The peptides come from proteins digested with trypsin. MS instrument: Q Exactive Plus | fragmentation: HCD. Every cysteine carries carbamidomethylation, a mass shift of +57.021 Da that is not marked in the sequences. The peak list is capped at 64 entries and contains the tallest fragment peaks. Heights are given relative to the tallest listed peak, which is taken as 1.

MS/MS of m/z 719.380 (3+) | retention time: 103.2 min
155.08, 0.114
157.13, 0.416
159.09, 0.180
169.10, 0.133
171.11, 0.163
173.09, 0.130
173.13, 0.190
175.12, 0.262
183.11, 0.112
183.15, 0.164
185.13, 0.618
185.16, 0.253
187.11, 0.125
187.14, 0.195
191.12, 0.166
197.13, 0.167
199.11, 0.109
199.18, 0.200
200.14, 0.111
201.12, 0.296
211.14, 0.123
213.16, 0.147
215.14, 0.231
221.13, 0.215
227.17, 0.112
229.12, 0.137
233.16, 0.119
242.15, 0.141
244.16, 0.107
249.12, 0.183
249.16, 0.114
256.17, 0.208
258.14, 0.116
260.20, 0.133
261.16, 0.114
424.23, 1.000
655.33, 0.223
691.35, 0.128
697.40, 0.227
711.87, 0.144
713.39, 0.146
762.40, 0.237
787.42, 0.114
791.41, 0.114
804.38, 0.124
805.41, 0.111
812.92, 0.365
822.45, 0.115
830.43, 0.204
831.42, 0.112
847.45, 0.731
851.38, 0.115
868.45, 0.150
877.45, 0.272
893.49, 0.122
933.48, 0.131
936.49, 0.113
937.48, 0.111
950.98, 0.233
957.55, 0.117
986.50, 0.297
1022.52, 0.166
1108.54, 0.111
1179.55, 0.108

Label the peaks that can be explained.
175.12 is y1 | 424.23 is y7 2+ | 655.33 is y11 2+ | 711.87 is y12 2+ | 762.40 is y13 2+ | 812.92 is y14 2+ | 877.45 is y15 2+ | 950.98 is y16 2+ | 986.50 is y17 2+ | 185.13 is b2 | 256.17 is b3 | 847.45 is b8 | 830.43 is y7-NH3 | 1179.55 is y10-NH3 | 868.45 is y15-H2O 2+ | 157.13 is a2 | 187.14 is internal-TI-CO | 197.13 is internal-TI-H2O | 199.18 is internal-II-CO | 215.14 is internal-TI | 227.17 is internal-II

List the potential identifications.
LAAFETTIIAYDPYANRAR (90%)

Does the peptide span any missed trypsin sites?
1 missed: after R17.

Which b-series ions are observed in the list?
b2, b3 and b8.

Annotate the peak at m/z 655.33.
The signal at m/z 655.33 corresponds to y11 2+, namely the last 11 residues (IAYDPYANRAR), charge 2+.